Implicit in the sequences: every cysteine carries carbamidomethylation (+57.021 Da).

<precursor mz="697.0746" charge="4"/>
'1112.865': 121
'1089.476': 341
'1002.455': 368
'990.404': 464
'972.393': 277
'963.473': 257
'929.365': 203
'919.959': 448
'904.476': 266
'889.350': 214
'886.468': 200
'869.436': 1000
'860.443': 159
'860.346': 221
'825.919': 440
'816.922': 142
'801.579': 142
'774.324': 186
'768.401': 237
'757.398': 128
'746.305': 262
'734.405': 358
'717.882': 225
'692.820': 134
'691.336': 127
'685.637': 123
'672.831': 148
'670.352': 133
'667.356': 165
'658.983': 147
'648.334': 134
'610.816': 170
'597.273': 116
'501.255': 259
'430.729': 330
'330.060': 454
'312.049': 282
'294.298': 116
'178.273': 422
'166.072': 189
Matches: none found
Measured neutral mass: 2784.269 Da

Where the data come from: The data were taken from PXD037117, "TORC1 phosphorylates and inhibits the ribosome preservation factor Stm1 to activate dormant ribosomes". Organisms in this study: Saccharomyces cerevisiae and Homo sapiens. The sample: extract: phosphopeptides (Fe(III)-IMAC enrichment). The mass spectrometer was Orbitrap Fusion Lumos.